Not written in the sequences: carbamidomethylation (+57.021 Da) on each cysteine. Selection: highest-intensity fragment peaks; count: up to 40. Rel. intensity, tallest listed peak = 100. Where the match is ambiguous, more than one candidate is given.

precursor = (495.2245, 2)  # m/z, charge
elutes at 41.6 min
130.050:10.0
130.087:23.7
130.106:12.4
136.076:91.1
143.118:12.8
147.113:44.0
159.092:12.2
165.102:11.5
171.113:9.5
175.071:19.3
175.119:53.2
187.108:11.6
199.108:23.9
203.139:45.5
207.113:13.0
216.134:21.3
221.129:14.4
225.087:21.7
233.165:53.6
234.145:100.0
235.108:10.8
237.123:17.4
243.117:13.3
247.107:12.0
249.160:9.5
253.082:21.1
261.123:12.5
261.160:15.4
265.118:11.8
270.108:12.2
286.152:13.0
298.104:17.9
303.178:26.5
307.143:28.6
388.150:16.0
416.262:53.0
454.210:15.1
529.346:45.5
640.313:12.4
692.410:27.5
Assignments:
y(1)-17: 130.087
y(1): 147.113
a(2): 175.071
y(2): 307.143
y(3): 454.210
y(5): 640.313
Sequence: DSFSVFCK
How sure: high, 90%
PTMs: only the fixed ones; Molecular formula: C44H64N10O14S; Monoisotopic mass: 988.4324 Da; Intensity explained: 14%; Bond coverage: 4 of 7; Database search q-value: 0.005; Protein: Complement C1s subcomponent (MASP2, F6YAM5); Protein positions: 322-329; Taxon: Equus caballus

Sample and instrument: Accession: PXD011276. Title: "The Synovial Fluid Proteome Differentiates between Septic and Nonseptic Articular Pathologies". This sample is of Equus caballus origin. Recorded for this sample: material: synovial fluid; health: osteoarthritis; extract: ProteoMiner low-abundance protein enrichment, on-bead tryptic digest. Peptides were produced with trypsin as the protease. Acquisition instrument: Q Exactive.